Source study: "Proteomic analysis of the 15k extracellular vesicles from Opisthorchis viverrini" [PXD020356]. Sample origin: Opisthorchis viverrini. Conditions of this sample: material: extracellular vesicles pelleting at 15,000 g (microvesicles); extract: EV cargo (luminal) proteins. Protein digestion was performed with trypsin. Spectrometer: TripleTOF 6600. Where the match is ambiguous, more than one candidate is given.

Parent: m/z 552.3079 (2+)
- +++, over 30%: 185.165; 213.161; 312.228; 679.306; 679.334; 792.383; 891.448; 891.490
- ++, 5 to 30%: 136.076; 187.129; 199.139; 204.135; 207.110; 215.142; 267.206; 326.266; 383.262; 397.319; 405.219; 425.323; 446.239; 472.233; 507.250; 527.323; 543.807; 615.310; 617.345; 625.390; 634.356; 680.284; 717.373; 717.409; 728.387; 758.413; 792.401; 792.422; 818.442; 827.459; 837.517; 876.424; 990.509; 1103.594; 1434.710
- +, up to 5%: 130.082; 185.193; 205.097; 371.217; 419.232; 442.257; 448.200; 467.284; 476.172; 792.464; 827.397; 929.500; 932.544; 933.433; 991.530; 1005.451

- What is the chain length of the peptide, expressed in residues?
  11 amino acid residues.

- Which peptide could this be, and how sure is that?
  IVVLGDGM[+15.9949]VGK
Conf.: high, 99%

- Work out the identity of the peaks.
  * 185.165 = a2
* 204.135 = y2
* 213.161 = b2
* 312.228 = b3
* 446.239 = y9++
* 507.250 = y5
* 543.807 = parent-NH3++
* 615.310 = y7-CH4SO
* 679.306 = y7
* 792.401 = y8
* 827.459 = y9-CH4SO
* 891.448 = y9
* 990.509 = y10